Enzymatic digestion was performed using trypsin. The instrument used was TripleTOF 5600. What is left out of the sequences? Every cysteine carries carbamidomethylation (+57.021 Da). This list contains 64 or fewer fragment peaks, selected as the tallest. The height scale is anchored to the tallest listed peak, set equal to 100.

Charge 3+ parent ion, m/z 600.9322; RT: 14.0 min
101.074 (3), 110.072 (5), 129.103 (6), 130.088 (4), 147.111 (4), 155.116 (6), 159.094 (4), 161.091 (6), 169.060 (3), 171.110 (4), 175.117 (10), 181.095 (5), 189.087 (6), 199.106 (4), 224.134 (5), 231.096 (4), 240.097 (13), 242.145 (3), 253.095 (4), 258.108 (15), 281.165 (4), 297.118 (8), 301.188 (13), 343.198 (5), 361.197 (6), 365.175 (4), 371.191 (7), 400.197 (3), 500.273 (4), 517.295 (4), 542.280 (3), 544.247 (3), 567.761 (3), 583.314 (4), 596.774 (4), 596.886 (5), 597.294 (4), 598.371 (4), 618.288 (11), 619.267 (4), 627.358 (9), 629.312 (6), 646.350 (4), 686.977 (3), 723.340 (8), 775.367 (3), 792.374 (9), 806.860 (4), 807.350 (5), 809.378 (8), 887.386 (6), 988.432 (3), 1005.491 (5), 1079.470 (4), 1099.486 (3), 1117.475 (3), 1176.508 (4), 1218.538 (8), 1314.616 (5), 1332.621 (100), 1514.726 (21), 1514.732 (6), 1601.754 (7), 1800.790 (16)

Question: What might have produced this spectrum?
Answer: TSS(ph)LPTETEEERWR, secure

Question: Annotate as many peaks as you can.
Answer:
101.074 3 ?
110.072 5 ?
129.103 6 ?
130.088 4 ?
147.111 4 ?
155.116 6 ?
159.094 4 immonium W
161.091 6 a2
169.060 3 ?
171.110 4 ?
175.117 10 y1
181.095 5 ?
189.087 6 b2
199.106 4 PT internal
224.134 5 ?
231.096 4 TE internal
240.097 13 ?
242.145 3 ?
253.095 4 ?
258.108 15 b3-H3PO4
281.165 4 ?
297.118 8 ?
301.188 13 ?
343.198 5 ?
361.197 6 y2
365.175 4 ?
371.191 7 b4-H3PO4
400.197 3 ?
500.273 4 y3-NH3
517.295 4 y3
542.280 3 ?
544.247 3 ?
567.761 3 y8^2
583.314 4 ?
596.774 4 ?
596.886 5 ?
597.294 4 ?
598.371 4 ?
618.288 11 y9^2
619.267 4 ?
627.358 9 ?
629.312 6 y4-NH3
646.350 4 y4
686.977 3 ?
723.340 8 ?
775.367 3 ?
792.374 9 ?
806.860 4 y12^2
807.350 5 ?
809.378 8 ?
887.386 6 y6-NH3
988.432 3 y7-NH3
1005.491 5 y7
1079.470 4 ?
1099.486 3 ?
1117.475 3 y8-NH3
1176.508 4 ?
1218.538 8 y9-NH3
1314.616 5 y10-H2O
1332.621 100 y10
1514.726 21 y12-H3PO4
1514.732 6 ?
1601.754 7 y13-H3PO4
1800.790 16 prec

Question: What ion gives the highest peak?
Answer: m/z 1332.621 is y10: the last 10 residues (PTETEEERWR), charge 1+.